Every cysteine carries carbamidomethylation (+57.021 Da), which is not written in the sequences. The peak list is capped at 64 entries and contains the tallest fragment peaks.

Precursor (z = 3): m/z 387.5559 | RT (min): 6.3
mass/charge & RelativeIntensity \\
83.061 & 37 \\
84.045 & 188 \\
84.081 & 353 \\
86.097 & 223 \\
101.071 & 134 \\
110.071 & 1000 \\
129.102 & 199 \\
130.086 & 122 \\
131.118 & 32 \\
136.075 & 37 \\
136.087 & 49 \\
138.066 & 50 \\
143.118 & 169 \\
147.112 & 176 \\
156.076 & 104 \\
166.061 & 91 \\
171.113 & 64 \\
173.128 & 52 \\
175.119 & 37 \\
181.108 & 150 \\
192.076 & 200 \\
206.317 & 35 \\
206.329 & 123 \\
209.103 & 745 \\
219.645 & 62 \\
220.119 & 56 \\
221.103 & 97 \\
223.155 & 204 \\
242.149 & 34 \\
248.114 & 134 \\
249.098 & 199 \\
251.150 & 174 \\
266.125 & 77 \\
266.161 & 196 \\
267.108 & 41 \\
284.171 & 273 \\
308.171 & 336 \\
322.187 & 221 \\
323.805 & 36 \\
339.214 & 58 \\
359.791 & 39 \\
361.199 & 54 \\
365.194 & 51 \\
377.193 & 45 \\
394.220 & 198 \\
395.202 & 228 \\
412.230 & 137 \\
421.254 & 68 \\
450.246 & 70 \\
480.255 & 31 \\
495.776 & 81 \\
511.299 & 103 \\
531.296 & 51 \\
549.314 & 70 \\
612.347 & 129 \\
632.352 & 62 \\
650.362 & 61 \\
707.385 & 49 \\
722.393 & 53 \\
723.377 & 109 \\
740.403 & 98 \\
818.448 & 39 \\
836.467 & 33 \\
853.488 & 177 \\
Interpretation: VAHIQTVQHK [very high]
Modifications: none | Formula: C51H85N17O14 | Theoretical neutral mass: 1159.6462 Da | Precursor error: -0.3 ppm | Matched intensity: 80% | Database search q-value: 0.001 | Organism: Mus musculus | Neutral mass: 1159.646 Da | Order not fixed by the main ion series: none
Annotation:
* 84.045 = Imm-Q-NH3
* 84.081 = Imm-K-NH3
* 86.097 = Imm-L/I
* 101.071 = Imm-Q
* 110.071 = Imm-H
* 129.102 = y1-H2O
* 130.086 = y1-NH3
* 143.118 = a2
* 147.112 = y1
* 171.113 = b2
* 181.108 = internal AH-CO
* 209.103 = internal AH
* 223.155 = internal HI-CO
* 242.149 = internal IQ
* 251.150 = internal HI
* 266.125 = internal QH
* 266.161 = y2-H2O
* 284.171 = y2
* 308.171 = b3
* 322.187 = internal AHI
* 365.194 = internal VQH
* 394.220 = y3-H2O
* 395.202 = y3-NH3
* 412.230 = y3
* 421.254 = b4
* 450.246 = internal AHIQ
* 480.255 = internal HIQT
* 495.776 = y8²⁺
* 511.299 = y4
* 531.296 = y9²⁺
* 549.314 = b5
* 612.347 = y5
* 632.352 = b6-H2O
* 650.362 = b6
* 722.393 = y6-H2O
* 723.377 = y6-NH3
* 740.403 = y6
* 836.467 = y7-NH3
* 853.488 = y7

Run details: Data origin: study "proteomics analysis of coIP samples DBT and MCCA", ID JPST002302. The sample was prepared from Mus musculus. Recorded for this sample: genotype: wild type; treatment: IgG control pull-down. Cleavage enzyme: trypsin. The peptide ions were fragmented by HCD; the mass spectrometer was Q Exactive.